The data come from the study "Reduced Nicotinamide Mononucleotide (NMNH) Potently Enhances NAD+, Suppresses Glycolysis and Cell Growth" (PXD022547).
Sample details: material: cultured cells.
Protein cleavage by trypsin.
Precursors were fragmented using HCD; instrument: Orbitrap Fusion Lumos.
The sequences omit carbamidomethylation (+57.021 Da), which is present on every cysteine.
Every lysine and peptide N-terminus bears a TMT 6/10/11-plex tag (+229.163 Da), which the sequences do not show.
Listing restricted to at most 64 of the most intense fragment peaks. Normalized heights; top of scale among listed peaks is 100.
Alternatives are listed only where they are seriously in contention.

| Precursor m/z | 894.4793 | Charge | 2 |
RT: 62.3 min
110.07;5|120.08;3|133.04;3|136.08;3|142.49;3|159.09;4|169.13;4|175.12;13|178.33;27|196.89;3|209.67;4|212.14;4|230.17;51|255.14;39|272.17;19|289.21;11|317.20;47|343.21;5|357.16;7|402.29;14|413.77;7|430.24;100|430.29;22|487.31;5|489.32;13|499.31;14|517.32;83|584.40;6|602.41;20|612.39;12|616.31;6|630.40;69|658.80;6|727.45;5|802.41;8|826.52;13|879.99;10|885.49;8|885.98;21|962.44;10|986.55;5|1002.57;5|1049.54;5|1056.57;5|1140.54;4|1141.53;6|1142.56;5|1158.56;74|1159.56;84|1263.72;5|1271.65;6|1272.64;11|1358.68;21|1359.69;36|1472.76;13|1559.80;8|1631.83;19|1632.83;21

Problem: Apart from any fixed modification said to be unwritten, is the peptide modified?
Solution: Modifications to report: none.

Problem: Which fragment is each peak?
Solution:
y1+ +R: 175.12
y2+ +P: 272.17
y3+ +A: 343.21
y4+ +S: 430.24
y6+ +AD: 616.31
y8+ +SV: 802.41
y9+ +C: 962.44
y11+ +PV: 1158.56
y12+ +L: 1271.65
y13+ +S: 1358.68
b1+ +S: 317.20
b2+ +L: 430.29
b3+ +S: 517.32
b4+ +L: 630.40
b5+ +P: 727.45
b6+ +V: 826.52
b7+ +C: 986.55
y2-NH3+: 255.14
y11-H2O+: 1140.54
y11-NH3+: 1141.53
b3-H2O+: 499.31
b4-H2O+: 612.39
a1+: 289.21
a2+: 402.29
a3+: 489.32
a4+: 602.41
PVC internal: 357.16
imm. C(cam): 133.04
tag ion: 230.17
y11+ M+1: 1159.56

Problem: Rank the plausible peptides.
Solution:
#1 SLSLPVCSVADSAPR [99%]

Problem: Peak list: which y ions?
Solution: y1, y2, y3, y4, y6, y8, y9, y11, y12 and y13.

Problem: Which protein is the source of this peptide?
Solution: F-box/LRR-repeat protein 18 (FBXL18, Q96ME1), residues 417 to 431.

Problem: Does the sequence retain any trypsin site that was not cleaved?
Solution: None present.